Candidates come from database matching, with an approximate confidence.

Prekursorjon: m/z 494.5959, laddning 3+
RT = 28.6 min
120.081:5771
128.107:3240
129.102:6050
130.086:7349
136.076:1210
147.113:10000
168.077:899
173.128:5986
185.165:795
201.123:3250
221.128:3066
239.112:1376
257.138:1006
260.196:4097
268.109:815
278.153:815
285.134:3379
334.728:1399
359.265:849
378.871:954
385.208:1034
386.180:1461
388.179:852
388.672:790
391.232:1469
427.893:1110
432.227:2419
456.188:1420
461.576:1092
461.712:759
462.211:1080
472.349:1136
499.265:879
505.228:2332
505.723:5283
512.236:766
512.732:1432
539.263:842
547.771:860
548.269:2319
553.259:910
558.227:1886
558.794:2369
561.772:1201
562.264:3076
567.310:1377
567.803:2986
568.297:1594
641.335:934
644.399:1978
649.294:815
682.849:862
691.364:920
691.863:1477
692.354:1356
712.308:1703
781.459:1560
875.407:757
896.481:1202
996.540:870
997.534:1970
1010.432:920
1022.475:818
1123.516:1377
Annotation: 147.113 y1, 260.196 y2, 359.265 y3, 472.349 y4, 644.399 y6, 781.459 y7, 391.232 y7++, 896.481 y8, 997.534 y9, 499.265 y9++, 567.803 y10++, 378.871 y10+++, 641.335 y11++, 427.893 y11+++, 691.863 y12++, 461.576 y12+++, 201.123 b2, 1010.432 b9, 505.723 b9++, 1123.516 b10, 562.264 b10++, 129.102 y1-H2O, 130.086 y1-NH3, 558.794 y10-H2O++, 682.849 y12-H2O++, 568.297 b5-H2O, 553.259 b10-H2O++, 173.128 a2, 239.112 int(HT), 257.138 int(FH-CO), 285.134 int(FH), 385.208 int(GDIV), 386.180 int(TFH), 120.081 imm. F
Interpretation: VTFHTN[+0.9840]HGDIVIK (99%)
Share of listed intensity explained: 69%; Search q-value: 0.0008; Taxon: Escherichia coli

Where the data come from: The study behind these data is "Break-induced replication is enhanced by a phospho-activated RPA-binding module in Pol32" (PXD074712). Organisms in this study: Escherichia coli and Saccharomyces cerevisiae. The sample: material: recombinant Trx-Pol32 RBM (aa 248-264) fusion protein expressed in E. coli; treatment: in vitro kinase reaction with TAP-tagged Cdc7. Protease used: trypsin. Instrument used: Orbitrap Exploris 480. Fragmentation used: HCD.